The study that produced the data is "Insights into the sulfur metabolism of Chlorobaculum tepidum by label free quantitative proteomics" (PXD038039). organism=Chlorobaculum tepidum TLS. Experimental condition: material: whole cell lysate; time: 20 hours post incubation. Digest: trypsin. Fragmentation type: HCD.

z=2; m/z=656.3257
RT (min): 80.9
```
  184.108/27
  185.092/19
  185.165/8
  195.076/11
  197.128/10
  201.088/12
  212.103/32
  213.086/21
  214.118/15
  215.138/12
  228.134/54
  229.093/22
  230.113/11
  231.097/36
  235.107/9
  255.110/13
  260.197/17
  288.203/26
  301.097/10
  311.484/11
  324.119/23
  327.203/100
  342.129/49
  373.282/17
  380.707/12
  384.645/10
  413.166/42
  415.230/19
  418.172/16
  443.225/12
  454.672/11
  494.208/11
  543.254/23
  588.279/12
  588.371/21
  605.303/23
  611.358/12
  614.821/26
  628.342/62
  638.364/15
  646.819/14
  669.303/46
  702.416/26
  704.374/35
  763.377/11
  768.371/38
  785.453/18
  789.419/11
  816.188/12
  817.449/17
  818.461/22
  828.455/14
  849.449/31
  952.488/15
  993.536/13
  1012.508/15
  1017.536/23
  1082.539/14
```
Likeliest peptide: AGGNYM[+15.9949]NSQLIK
Match probability: 0.90
Other possibilities: QTEALVNNM[+15.9949]FK with an M+1 precursor (prob. 0.05)
The fragments do not clearly separate these candidates.
Calculated monoisotopic mass: 1310.6289 Da
Protein match: Branched-chain-amino-acid aminotransferase (ilvE, Q8KC21)
Protein's organism: Chlorobaculum tepidum
Measured neutral mass: 1310.637 Da
Labelled peaks, assuming the first: y2 260.197, y3 373.282, y5 588.371, y6 702.416, y7-CH4SO 785.453, y7 849.449, y8 1012.508